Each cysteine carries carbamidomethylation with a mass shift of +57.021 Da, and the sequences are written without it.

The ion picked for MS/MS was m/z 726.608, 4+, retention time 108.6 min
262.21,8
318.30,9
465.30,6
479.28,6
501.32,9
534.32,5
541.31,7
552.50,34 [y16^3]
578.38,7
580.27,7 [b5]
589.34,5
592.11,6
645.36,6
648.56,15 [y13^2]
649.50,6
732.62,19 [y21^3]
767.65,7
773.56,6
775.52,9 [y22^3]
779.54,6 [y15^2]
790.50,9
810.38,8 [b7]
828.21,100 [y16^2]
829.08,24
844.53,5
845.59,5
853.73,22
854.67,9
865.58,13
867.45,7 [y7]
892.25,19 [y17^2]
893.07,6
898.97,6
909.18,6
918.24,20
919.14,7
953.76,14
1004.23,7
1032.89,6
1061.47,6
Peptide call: GFM[Oxidation]EVETPTLQPVYGGAAATPFTTHHK
Estimated confidence: strong
Calculated mass: 2902.3960 Da
Explained intensity: 46%
Bond coverage: 8 of 26
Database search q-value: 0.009
From protein: Lysine--tRNA ligase (lysS, A0A150WCT3)
Position in protein: 192-218
Species: Bdellovibrio bacteriovorus
Observed mass: 2902.403 Da
Stretches of unproven order: G1-V5, P8-L10, V13-Y14, G15-T20, P21-K27

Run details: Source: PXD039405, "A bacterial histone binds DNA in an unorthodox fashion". Sample conditions: organism: Bdellovibrio bacteriovorus; material: cells; extract: sucrose gradient top fraction (soluble cytosolic proteins); method: LTQ Orbitrap Velos, CID, 120 min stepped gradient. Proteolysis: trypsin. Note that fragmentation was by CID. Fragments were measured at unit resolution, so match them within 0.5 m/z.